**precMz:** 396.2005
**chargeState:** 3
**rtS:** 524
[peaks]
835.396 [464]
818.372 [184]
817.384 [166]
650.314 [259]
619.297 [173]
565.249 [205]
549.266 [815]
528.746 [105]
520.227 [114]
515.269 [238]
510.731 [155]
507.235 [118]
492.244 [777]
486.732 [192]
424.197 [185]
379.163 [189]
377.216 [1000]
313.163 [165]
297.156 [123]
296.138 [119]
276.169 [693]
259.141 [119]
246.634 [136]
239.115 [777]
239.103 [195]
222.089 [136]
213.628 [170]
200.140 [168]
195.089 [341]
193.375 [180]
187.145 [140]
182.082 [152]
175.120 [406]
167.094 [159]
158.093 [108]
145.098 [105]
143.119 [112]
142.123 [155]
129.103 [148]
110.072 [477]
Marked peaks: 175.120 = y1 +R | 276.169 = y2 +T | 377.216 = y3 +T | 492.244 = y4 +D | 549.266 = y5 +G | 650.314 = y6 +T | 835.396 = y8 +GQ | 486.732 = y9++ +H | 158.093 = y1-NH3 | 259.141 = y2-NH3 | 817.384 = y8-H2O | 818.372 = y8-NH3 | 528.746 = y10-NH3++ | 187.145 = a2 | 167.094 = HG-CO internal | 195.089 = HG internal | 239.115 = TH internal | 296.138 = THG internal | 424.197 = THGQ internal | 110.072 = imm H
Matches:
  ITHGQTGDTTR, probability 0.99
Modified residues: none
Calculated mass: 1185.5738 Da
Matched intensity: 70%
Backbone bonds with an ion: 8 of 10
Order not shown by the fragments: I1-T2, G4-Q5

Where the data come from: The sample comes from Homo sapiens. The proteins were cleaved with trypsin. The fragmentation method was HCD.